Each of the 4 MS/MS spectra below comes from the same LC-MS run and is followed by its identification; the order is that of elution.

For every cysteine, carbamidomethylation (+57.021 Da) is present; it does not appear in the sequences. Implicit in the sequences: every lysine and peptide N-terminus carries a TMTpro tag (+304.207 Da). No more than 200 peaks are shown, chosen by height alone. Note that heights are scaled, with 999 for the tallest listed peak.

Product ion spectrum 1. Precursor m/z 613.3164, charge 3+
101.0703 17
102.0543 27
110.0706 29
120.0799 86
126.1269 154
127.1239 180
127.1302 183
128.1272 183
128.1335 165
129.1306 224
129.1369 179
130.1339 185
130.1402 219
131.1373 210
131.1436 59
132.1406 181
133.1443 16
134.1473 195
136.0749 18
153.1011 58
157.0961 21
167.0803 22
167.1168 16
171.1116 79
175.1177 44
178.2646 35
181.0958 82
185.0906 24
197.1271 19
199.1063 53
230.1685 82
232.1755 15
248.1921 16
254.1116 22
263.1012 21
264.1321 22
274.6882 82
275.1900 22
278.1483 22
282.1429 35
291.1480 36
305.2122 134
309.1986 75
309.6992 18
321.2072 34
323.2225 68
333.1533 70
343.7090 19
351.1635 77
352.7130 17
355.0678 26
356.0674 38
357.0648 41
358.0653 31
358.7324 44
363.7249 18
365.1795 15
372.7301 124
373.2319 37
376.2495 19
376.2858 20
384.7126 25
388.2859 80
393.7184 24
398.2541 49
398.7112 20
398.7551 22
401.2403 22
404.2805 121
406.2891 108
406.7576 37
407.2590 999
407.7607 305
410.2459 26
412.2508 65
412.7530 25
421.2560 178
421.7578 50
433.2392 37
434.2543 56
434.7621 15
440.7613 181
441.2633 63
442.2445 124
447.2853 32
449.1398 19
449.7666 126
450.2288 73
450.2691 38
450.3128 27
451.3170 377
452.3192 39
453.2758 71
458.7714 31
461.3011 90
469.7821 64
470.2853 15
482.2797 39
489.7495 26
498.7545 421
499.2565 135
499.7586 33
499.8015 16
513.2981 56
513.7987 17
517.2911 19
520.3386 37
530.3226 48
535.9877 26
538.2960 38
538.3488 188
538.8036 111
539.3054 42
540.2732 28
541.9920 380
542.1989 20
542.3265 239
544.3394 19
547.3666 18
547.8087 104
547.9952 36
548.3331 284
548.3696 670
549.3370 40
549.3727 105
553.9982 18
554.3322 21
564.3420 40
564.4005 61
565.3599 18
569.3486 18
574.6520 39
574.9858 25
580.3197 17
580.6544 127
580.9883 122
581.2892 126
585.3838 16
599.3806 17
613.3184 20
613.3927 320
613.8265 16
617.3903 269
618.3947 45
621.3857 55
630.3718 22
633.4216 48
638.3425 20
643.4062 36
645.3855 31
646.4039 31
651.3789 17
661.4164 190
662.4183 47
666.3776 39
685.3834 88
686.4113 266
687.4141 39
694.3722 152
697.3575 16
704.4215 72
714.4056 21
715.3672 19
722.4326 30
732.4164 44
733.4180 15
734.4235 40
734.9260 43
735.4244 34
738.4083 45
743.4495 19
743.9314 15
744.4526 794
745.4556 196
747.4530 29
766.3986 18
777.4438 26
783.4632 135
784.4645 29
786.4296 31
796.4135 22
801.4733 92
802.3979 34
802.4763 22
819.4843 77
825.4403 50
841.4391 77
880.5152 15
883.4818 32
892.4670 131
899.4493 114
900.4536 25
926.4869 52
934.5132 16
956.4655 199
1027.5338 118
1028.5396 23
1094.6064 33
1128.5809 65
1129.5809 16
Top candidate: VGSLT[Phospho]PPSS[Phospho]PK (prob. 0.99)
Calculated mass: 1836.9285 Da
Intensity explained: 47%
Measured neutral mass: 1836.927 Da
What each peak is: 744.4526: b5-98; 548.3696: y2; 498.7545: y6^2; 451.3170: y1; 548.3331: b3; 617.3903: y3-98; 129.1306: tag reporter; 130.1402: tag reporter; 131.1373: tag reporter; 745.4556: b5-98 iso1; 134.1473: tag reporter; 661.4164: b4; 130.1339: tag reporter; 127.1302: tag reporter; 128.1272: tag reporter; 132.1406: tag reporter; 127.1239: tag reporter; 129.1369: tag reporter; 128.1335: tag reporter; 126.1269: tag reporter; 499.2565: y6^2 iso1; 305.2122: whole tag; 580.6544: precursor-98^3; 449.7666: y6-98^2; 580.9883: precursor-98^3 iso1; 404.2805: b1; 899.4493: y5; 549.3727: y2 iso1; 801.4733: y5-98; 461.3011: b2; 274.6882: y2^2; 309.1986: y3-98^2; 450.2288: y5^2; 704.4215: y4-98; 131.1436: tag reporter; 633.4216: a4; 530.3226: b3-18; 662.4183: b4 iso1; 618.3947: y3-98 iso1; 549.3370: b3 iso1; 452.3192: y1 iso1; 450.2691: y6-98^2 iso1; 520.3386: a3; 643.4062: b4-18; 282.1429: internal PPS; 802.3979: y4; 499.7586: y6^2 iso2; 540.2732: y7-98^2; 489.7495: y6-18^2; 900.4536: y5 iso1; 802.4763: y5-98 iso1; 401.2403: y5-98^2; 275.1900: y2^2 iso1; 264.1321: internal PPS-18; 376.2858: a1; 449.1398: internal PPSS[Phospho]; 715.3672: y3; 309.6992: y3-98^2 iso1; 352.7130: y4-98^2; 697.3575: y3-18; 133.1443: tag reporter

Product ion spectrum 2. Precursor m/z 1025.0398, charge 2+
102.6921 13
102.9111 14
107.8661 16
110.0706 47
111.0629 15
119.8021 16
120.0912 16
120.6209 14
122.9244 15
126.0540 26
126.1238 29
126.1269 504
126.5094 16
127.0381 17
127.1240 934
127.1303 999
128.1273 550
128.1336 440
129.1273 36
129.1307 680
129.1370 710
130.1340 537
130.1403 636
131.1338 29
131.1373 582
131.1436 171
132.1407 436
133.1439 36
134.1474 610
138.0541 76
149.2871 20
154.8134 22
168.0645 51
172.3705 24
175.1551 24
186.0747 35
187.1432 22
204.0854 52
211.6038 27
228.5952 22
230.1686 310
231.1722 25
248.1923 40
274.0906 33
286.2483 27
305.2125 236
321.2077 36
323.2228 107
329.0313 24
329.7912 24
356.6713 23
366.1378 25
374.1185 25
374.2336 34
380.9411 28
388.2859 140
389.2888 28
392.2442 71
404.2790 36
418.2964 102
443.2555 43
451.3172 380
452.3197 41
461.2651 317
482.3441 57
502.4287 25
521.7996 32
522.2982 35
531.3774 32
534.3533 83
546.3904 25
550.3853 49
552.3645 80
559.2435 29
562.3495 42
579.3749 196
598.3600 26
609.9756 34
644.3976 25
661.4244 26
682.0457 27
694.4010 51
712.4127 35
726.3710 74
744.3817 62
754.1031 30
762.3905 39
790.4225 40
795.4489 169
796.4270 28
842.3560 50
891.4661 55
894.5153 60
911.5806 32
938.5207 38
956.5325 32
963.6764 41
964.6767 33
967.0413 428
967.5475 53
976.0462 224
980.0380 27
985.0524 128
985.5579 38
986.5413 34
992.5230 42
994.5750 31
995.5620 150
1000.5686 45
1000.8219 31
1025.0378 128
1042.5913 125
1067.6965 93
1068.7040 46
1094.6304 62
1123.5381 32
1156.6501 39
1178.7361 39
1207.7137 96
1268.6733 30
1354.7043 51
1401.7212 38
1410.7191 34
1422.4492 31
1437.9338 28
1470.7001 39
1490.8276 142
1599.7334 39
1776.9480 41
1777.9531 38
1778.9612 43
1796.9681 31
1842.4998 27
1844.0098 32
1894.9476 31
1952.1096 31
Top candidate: SS[Phospho]PADLVTVTDQK (prob. 0.98)
Calculated mass: 2048.0688 Da
Intensity explained: 70%
Measured neutral mass: 2048.065 Da
What each peak is: 127.1303: tag reporter; 127.1240: tag reporter; 129.1370: tag reporter; 129.1307: tag reporter; 130.1403: tag reporter; 134.1474: tag reporter; 131.1373: tag reporter; 128.1273: tag reporter; 130.1340: tag reporter; 126.1269: tag reporter; 128.1336: tag reporter; 132.1407: tag reporter; 451.3172: y1; 461.2651: b2-98; 305.2125: whole tag; 976.0462: precursor-98^2; 579.3749: y2; 131.1436: tag reporter; 795.4489: y4; 995.5620: y6; 1490.8276: y11; 1025.0378: precursor^2; 1207.7137: y8; 392.2442: b1; 744.3817: b5-98; 1094.6304: y7; 894.5153: y5; 694.4010: y3; 842.3560: b5; 562.3495: y2-17; 452.3197: y1 iso1; 1156.6501: b9-98; 1470.7001: b11; 129.1273: tag reporter; 133.1439: tag reporter; 956.5325: b7-98; 559.2435: b2; 131.1338: tag reporter; 126.1238: tag reporter

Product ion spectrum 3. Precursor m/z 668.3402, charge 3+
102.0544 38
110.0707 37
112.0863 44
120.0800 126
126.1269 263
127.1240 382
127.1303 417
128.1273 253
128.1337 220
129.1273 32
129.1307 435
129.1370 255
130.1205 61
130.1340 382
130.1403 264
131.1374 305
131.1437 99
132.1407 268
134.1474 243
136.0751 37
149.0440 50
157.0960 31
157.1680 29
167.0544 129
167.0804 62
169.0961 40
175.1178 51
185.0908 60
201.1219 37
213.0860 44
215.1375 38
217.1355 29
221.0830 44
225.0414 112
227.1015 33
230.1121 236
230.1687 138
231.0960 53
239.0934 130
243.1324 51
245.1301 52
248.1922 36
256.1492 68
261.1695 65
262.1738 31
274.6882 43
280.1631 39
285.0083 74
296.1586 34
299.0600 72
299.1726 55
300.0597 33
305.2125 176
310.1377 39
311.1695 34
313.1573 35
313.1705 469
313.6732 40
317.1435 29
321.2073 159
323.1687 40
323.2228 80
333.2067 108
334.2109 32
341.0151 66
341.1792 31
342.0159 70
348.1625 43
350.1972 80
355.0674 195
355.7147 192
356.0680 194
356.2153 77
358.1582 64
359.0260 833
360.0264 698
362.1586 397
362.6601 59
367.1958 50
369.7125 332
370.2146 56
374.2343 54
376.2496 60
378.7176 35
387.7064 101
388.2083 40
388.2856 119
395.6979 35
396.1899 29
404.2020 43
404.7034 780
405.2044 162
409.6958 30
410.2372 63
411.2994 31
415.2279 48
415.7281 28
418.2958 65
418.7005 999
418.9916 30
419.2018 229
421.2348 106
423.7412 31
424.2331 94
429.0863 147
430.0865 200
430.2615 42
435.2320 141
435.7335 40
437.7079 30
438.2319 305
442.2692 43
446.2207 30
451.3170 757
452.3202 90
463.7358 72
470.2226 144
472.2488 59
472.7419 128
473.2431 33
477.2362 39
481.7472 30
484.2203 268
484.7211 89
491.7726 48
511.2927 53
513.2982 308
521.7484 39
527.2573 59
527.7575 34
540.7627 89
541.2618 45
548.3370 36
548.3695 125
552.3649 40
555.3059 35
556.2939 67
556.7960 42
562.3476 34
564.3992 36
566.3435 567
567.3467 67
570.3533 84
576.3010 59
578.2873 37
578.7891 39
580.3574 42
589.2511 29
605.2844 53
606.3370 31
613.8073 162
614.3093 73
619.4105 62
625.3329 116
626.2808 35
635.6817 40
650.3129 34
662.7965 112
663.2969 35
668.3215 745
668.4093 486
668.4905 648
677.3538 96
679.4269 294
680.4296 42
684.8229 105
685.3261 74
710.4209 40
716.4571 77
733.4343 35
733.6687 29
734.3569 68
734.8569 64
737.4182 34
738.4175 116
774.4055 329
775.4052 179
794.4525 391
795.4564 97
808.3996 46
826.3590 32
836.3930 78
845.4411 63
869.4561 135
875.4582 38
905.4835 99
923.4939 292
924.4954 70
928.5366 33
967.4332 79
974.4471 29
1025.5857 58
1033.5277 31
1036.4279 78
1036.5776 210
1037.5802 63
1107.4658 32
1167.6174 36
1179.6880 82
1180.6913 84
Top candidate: HS[Phospho]NLMLEDLDK (prob. 0.99)
Calculated mass: 2002.0092 Da
Intensity explained: 48%
Measured neutral mass: 2001.999 Da
What each peak is: 418.7005: b4^2; 451.3170: y1; 566.3435: y2; 313.1705: b3-98^2; 129.1307: tag reporter; 127.1303: tag reporter; 362.1586: b3^2; 794.4525: y4; 130.1340: tag reporter; 127.1240: tag reporter; 369.7125: b4-98^2; 131.1374: tag reporter; 679.4269: y3; 923.4939: y5; 484.2203: b5^2; 132.1407: tag reporter; 130.1403: tag reporter; 126.1269: tag reporter; 129.1370: tag reporter; 128.1273: tag reporter; 134.1474: tag reporter; 419.2018: b4^2 iso1; 128.1337: tag reporter; 1036.5776: y6; 305.2125: whole tag; 613.8073: b8-98^2; 435.2320: b5-98^2; 869.4561: b5-98; 738.4175: b4-98; 625.3329: b3-98; 662.7965: b8^2; 905.4835: y5-18; 131.1437: tag reporter; 795.4564: y4 iso1; 452.3202: y1 iso1; 540.7627: b6^2; 484.7211: b5^2 iso1; 967.4332: b5; 836.3930: b4; 614.3093: b8-98^2 iso1; 924.4954: y5 iso1; 256.1492: b2-98^2; 556.2939: b7-98^2; 567.3467: y2 iso1; 358.1582: internal LED; 1037.5802: y6 iso1; 362.6601: b3^2 iso1; 370.2146: b4-98^2 iso1; 605.2844: b7^2; 511.2927: b2-98; 245.1301: internal LM; 243.1324: internal LE; 491.7726: b6-98^2; 808.3996: a4; 541.2618: b6^2 iso1; 442.2692: b1; 680.4296: y3 iso1; 556.7960: b7-98^2 iso1; 435.7335: b5-98^2 iso1; 635.6817: precursor-98^3; 313.6732: b3-98^2 iso1; 102.0544: imm(E); 215.1375: internal LE-28; 110.0707: imm(H); 1167.6174: y7; 548.3370: y2-18; 663.2969: b8^2 iso1; 129.1273: tag reporter; 409.6958: b4-18^2; 217.1355: internal LM-28

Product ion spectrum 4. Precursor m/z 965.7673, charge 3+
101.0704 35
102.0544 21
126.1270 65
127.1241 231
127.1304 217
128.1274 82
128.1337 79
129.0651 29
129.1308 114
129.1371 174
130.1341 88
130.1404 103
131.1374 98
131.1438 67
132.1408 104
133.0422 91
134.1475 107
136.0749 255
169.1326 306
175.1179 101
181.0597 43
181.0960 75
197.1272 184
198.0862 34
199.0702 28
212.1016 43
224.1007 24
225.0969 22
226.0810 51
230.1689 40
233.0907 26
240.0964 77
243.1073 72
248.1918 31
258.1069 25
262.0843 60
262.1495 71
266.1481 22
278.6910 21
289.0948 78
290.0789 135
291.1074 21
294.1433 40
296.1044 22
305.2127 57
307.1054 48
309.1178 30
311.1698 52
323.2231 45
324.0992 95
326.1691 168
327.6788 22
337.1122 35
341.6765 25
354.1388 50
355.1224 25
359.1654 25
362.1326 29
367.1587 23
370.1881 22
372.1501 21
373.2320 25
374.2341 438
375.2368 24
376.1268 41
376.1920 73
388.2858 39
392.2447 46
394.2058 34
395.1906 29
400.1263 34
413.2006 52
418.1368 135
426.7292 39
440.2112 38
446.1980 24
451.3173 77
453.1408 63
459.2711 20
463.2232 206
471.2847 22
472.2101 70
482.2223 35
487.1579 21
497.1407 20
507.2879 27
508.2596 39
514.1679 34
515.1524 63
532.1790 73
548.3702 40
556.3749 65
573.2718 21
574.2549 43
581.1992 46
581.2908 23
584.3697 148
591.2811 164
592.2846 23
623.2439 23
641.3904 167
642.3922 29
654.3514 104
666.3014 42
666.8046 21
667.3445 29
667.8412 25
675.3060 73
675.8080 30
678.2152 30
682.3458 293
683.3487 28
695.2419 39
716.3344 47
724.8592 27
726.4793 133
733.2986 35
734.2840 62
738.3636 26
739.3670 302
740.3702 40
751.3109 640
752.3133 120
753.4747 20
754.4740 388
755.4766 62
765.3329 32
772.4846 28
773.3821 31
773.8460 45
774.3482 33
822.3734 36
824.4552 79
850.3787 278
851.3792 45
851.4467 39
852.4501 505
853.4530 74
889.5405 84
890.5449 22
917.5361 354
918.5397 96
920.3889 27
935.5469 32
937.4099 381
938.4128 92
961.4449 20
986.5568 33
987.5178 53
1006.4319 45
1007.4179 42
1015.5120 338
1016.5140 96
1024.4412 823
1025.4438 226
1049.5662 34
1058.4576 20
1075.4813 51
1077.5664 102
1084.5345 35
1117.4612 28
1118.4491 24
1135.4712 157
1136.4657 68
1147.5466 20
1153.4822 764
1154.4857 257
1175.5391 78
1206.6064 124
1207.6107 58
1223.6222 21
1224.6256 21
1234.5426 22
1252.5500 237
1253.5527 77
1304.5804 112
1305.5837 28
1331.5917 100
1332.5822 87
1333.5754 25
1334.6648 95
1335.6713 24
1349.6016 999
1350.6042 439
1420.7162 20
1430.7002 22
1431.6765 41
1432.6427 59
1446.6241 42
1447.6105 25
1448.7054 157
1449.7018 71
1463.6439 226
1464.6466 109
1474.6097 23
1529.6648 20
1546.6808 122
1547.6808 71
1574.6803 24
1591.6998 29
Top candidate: S[Phospho]PLGLYCEQNPVESSVCQSNSR (prob. 0.99)
Calculated mass: 2894.2901 Da
Intensity explained: 83%
Measured neutral mass: 2894.280 Da
What each peak is: 1349.6016: y12; 1024.4412: y9; 1153.4822: y10; 751.3109: y6; 852.4501: b5; 1350.6042: y12 iso1; 754.4740: b5-98; 937.4099: y8; 917.5361: b6-98; 1015.5120: b6; 169.1326: internal PV-28; 739.3670: b4; 682.3458: b3; 850.3787: y7; 1154.4857: y10 iso1; 136.0749: imm(Y); 1252.5500: y11; 127.1241: tag reporter; 1463.6439: y13; 1025.4438: y9 iso1; 127.1304: tag reporter; 463.2232: y4; 197.1272: internal PV; 129.1371: tag reporter; 326.1691: internal PVE; 641.3904: b4-98; 591.2811: y5; 1448.7054: b10-98; 1135.4712: y10-18; 584.3697: b3-98; 418.1368: internal CEQ; 290.0789: internal CE; 1206.6064: b8-98; 1546.6808: b10; 752.3133: y6 iso1; 129.1308: tag reporter; 1304.5804: b8; 1464.6466: y13 iso1; 134.1475: tag reporter; 654.3514: a3; 132.1408: tag reporter; 130.1404: tag reporter; 1077.5664: b7-98; 175.1179: y1; 1331.5917: y12-18; 131.1374: tag reporter; 918.5397: b6-98 iso1; 1016.5140: b6 iso1; 324.0992: internal YC; 1334.6648: b9-98; 938.4128: y8 iso1; 133.0422: imm(C(cam)); 130.1341: tag reporter; 128.1274: tag reporter; 128.1337: tag reporter; 824.4552: a5; 1175.5391: b7; 289.0948: internal CQ; 240.0964: internal EQ-18; 1253.5527: y11 iso1; 853.4530: b5 iso1; 532.1790: internal CEQN; 675.3060: y12^2; 376.1920: y3; 243.1073: internal QN; 262.1495: y2; 1449.7018: b10-98 iso1; 1547.6808: b10 iso1; 472.2101: b1; 1136.4657: y10-18 iso1; 131.1438: tag reporter; 126.1270: tag reporter; 453.1408: internal YCE; 755.4766: b5-98 iso1; 734.2840: y6-17; 262.0843: internal CE-28; 1432.6427: b9; 1207.6107: b8-98 iso1; 305.2127: whole tag; 987.5178: a6; 311.1698: internal NPV; 413.2006: internal PVES; 354.1388: internal EQN-18; 581.1992: internal YCEQ; 1006.4319: y9-18; 851.3792: y7 iso1; 212.1016: internal NP; 574.2549: y5-17; 1007.4179: y9-17; 1446.6241: y13-17; 666.3014: y12-18^2; 376.1268: internal CQS; 740.3702: b4 iso1; 440.2112: internal NPVE; 101.0704: imm(Q); 733.2986: y6-18; 400.1263: internal CEQ-18; 675.8080: y12^2 iso1; 1591.6998: y14; 642.3922: b4-98 iso1; 683.3487: b3 iso1; 1305.5837: b8 iso1; 920.3889: y8-17; 359.1654: y3-17; 258.1069: internal EQ; 446.1980: y4-17; 1574.6803: y14-17; 1335.6713: b9-98 iso1; 592.2846: y5 iso1; 1234.5426: y11-18; 296.1044: internal YC-28; 471.2847: b2-98; 372.1501: internal EQN; 666.8046: y12-18^2 iso1; 573.2718: y5-18; 102.0544: imm(E); 1147.5466: a7; 1529.6648: b10-17

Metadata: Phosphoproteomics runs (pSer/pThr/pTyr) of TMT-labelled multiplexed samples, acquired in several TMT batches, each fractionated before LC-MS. Sample conditions: fraction: 6. Proteolytic enzyme: trypsin. MS2 fragmentation method: HCD.